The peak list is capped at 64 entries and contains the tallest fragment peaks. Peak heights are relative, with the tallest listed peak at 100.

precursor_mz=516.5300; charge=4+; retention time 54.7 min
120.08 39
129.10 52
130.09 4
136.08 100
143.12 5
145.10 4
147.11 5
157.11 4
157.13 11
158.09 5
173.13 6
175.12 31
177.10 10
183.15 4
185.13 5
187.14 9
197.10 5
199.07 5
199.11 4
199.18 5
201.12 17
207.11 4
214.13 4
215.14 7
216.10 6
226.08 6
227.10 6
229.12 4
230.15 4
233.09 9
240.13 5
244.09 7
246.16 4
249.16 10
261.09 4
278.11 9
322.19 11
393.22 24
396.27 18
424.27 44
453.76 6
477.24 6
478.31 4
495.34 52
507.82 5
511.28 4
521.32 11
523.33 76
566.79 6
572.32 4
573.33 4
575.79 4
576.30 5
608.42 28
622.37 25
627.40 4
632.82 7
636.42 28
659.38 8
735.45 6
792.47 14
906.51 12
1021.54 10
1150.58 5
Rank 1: RGPLVIYNEDNGLTKAFR
Probability correct: 99%
Modifications: none
Formula: C92H147N27O27
Calculated mass: 2062.0960 Da
Stretches of unproven order: R1-G2, P3-L4
Fragment assignments:
120.08 39 imm. F
129.10 52 ?
130.09 4 ?
136.08 100 imm. Y
143.12 5 ?
145.10 4 ?
147.11 5 ?
157.11 4 y1-18
157.13 11 ?
158.09 5 y1-17
173.13 6 ?
175.12 31 y1
177.10 10 ?
183.15 4 ?
185.13 5 ?
187.14 9 int(LT-28)
197.10 5 b2-17
199.07 5 ?
199.11 4 ?
199.18 5 ?
201.12 17 ?
207.11 4 ?
214.13 4 b2
215.14 7 int(LT)
216.10 6 int(NE-28)
226.08 6 int(NE-18)
227.10 6 ?
229.12 4 ?
230.15 4 int(TK)
233.09 9 ?
240.13 5 ?
244.09 7 int(NE)
246.16 4 ?
249.16 10 ?
261.09 4 ?
278.11 9 int(YN)
322.19 11 y2
393.22 24 y3
396.27 18 a4
424.27 44 b4
453.76 6 y8^2
477.24 6 ?
478.31 4 ?
495.34 52 a5
507.82 5 ?
511.28 4 y9^2
521.32 11 y4
523.33 76 b5
566.79 6 y10-18^2
572.32 4 ?
573.33 4 ?
575.79 4 y10^2
576.30 5 ?
608.42 28 a6
622.37 25 y5
627.40 4 ?
632.82 7 y11^2
636.42 28 b6
659.38 8 ?
735.45 6 y6
792.47 14 y7
906.51 12 y8
1021.54 10 y9
1150.58 5 y10

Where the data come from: Enzymatic digestion was performed using trypsin. Instrument: Q Exactive, HCD.